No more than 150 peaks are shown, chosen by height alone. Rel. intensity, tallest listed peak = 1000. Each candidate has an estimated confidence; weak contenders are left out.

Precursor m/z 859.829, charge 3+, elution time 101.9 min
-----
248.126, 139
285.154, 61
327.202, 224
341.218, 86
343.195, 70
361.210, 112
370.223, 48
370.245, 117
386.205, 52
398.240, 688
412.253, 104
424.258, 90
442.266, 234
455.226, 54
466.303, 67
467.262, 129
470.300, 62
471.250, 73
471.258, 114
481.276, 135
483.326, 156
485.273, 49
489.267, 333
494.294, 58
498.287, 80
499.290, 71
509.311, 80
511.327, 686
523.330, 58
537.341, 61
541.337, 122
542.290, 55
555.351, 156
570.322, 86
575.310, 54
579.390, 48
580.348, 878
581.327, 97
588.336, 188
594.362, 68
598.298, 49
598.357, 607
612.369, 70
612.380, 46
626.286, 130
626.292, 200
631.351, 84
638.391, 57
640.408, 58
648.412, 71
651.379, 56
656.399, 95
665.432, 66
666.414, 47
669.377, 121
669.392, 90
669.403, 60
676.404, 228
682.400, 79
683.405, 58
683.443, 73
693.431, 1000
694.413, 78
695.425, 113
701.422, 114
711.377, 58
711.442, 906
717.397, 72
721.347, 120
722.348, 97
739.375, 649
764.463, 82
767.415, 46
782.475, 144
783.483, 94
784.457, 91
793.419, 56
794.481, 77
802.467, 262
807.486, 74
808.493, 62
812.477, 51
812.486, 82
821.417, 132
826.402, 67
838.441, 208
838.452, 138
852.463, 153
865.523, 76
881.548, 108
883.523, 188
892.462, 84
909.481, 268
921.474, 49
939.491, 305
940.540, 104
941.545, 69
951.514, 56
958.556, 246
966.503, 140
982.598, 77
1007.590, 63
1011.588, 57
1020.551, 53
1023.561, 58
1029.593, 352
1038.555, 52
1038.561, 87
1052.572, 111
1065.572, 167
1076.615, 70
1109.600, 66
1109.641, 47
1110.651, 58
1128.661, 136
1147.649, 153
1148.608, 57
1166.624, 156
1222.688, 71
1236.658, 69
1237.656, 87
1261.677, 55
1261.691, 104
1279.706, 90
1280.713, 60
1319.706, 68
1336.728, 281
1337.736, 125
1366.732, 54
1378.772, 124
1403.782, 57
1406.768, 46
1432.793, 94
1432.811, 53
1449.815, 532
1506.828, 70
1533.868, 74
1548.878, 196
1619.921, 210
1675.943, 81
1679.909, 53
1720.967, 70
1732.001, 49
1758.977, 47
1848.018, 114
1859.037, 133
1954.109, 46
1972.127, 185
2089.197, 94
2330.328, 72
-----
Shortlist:
#1 IVNAISLPAQSAGNLVAGVTIVQLTQ | 95%
#2 IVNAISLAPQSAGNLVAGVTIVQLTQ | 5%
Two adjacent residues could be the other way round.
PTMs: none | Formula: C114H197N31O36 | Calculated monoisotopic mass: 2576.4538 Da | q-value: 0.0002 | Protein match: Virion protein (A0A6M4B7P5) | Location: 186-211
What each peak is (top candidate):
- 248.126: y2 +TQ
- 361.210: y3 +L
- 489.267: y4 +Q
- 588.336: y5 +V
- 701.422: y6 +I
- 802.467: y7 +T
- 958.556: y9 +GV
- 1029.593: y10 +A
- 1128.661: y11 +V
- 327.202: b3 +IVN
- 398.240: b4 +A
- 511.327: b5 +I
- 598.357: b6 +S
- 711.442: b7 +L
- 1007.590: b10 +PAQ
- 1222.688: b13 +SAG
- 1336.728: b14 +N
- 1449.815: b15 +L
- 1548.878: b16 +V
- 1619.921: b17 +A
- 2089.197: b22
- 2330.328: b24 +QL
- 343.195: y3-H2O
- 471.258: y4-H2O
- 570.322: y5-H2O
- 784.457: y7-H2O
- 883.523: y8-H2O
- 940.540: y9-H2O
- 1011.588: y10-H2O
- 1110.651: y11-H2O
- 494.294: b5-NH3
- 580.348: b6-H2O
- 581.327: b6-NH3
- 693.431: b7-H2O
- 694.413: b7-NH3
- 1076.615: b11-H2O
- 1147.649: b12-H2O
- 1319.706: b14-NH3
- 1432.793: b15-NH3
- 1758.977: b19-NH3
- 1859.037: b20-H2O
- 1972.127: b21-H2O
- 370.245: a4
- 483.326: a5
- 683.443: a7
- 285.154: VNA internal
- 341.218: IVQ internal
- 386.205: NAIS internal
- 442.266: TIVQ internal
- 455.226: PAQSA internal
- 941.545: y9-H2O isotope
- 1337.736: b14 isotope

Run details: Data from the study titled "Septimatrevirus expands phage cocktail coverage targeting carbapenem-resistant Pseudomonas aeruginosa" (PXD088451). Digestion enzyme: trypsin. Data were collected on timsTOF HT.